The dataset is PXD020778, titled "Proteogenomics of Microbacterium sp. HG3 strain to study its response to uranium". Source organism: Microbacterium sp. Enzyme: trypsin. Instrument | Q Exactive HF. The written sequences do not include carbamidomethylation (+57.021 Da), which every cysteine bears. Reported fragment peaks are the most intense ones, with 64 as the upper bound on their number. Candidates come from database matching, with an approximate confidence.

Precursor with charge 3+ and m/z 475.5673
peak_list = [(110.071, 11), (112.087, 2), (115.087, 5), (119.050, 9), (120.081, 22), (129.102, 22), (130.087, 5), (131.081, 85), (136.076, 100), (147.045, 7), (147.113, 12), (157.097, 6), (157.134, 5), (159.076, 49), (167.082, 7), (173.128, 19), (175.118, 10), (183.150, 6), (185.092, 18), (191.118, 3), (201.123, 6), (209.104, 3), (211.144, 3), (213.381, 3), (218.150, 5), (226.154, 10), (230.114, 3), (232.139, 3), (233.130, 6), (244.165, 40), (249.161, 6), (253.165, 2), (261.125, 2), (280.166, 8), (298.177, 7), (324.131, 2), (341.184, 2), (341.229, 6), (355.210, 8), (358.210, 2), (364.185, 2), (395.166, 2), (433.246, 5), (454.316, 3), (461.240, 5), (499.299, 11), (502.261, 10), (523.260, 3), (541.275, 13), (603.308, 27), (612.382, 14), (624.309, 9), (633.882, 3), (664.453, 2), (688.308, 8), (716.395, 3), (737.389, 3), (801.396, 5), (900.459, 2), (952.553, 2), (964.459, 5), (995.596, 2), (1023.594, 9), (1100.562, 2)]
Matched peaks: y1+ +K at 147.113, y2+ +A at 218.150, y3+ +H at 355.210, y5+ +GE at 541.275, y6+ +M(ox) at 688.308, y7+ +L at 801.396, y8+ +Y at 964.459, b2+ +YP at 261.125, b4+ +SI at 461.240, b5+ +Y at 624.309, b6+ +L at 737.389, y1-H2O+ at 129.102, y1-NH3+ at 130.087, y2-NH3+ at 201.123, y5-H2O+ at 523.260, y8-CH4SO+ at 900.459, a2+ at 233.130, a4+ at 433.246, internal-PSI-H2O at 280.166, internal-PSI at 298.177, internal-GEH at 324.131, internal-GEHA at 395.166, imm(H) at 110.071, imm(Y) at 136.076
Matches:
1) YPSIYLM(ox)GEHAK, almost certain, 99%
Molecular formula: C65H97N15O19S
Theoretical neutral mass: 1423.6806 Da
Error: -0.4 ppm
Matched intensity: 38%
Bond coverage: 8 of 11
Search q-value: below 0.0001
Residues whose order the peaks leave open: Y1-P2, S3-I4, G8-E9
Further peaks fit a co-eluting peptide: SAAIRIPITGSNPK/3 at m/z 475.61, with b2+ at 159.076, b3+ at 230.114, y2+ at 244.165, y3+ at 358.210, b5+ at 499.299, y5+ at 502.261, y6+ at 603.308, b6+ at 612.382, y7+ at 716.395